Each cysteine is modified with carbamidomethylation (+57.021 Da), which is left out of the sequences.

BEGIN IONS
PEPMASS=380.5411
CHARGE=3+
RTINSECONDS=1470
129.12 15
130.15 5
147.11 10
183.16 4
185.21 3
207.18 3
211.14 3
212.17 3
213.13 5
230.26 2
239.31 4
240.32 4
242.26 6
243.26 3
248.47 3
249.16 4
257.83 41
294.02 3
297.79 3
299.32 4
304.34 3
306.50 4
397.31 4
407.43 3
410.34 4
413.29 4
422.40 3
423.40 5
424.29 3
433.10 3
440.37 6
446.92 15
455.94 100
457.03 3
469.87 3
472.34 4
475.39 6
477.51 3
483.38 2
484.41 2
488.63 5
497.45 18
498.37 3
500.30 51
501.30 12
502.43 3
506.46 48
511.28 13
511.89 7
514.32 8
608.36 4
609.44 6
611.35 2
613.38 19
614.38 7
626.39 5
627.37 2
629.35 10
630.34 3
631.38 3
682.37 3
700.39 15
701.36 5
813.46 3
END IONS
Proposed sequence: KTPLADTHEK (confident)
PTMs: none | Calculated mass: 1138.5982 Da | Precursor error: +2.8 ppm | Matched intensity: 59% | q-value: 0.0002 | Source protein: Aminomethyltransferase (gcvT, Q6MQ03) | Protein positions: 3-12 | Neutral mass: 1138.601 Da
Assignments: 129.12 = y1-H2O | 147.11 = y1 | 212.17 = b2-H2O | 213.13 = b2-NH3 | 230.26 = b2 | 257.83 = y4^2 | 413.29 = y3 | 440.37 = b4 | 446.92 = y8-H2O^2 | 455.94 = y8^2 | 497.45 = b9^2 or y9-H2O^2 | 506.46 = y9^2 | 511.28 = b5 | 514.32 = y4 | 626.39 = b6 | 627.37 = b6+i | 629.35 = y5 | 630.34 = y5+i | 700.39 = y6 | 701.36 = y6+i | 813.46 = y7

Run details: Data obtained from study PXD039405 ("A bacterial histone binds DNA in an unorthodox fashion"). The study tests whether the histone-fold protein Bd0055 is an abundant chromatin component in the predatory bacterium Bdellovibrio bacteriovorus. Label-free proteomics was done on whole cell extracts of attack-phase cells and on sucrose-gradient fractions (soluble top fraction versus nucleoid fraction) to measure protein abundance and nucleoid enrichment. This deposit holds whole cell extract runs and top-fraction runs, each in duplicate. Sample details: organism: Bdellovibrio bacteriovorus; material: cells; extract: sucrose gradient top fraction (soluble cytosolic proteins); method: LTQ Orbitrap Velos, CID, 120 min stepped gradient. The enzyme used for digestion was trypsin. Fragmented using CID. Fragments were measured at unit resolution, so match them within 0.5 m/z.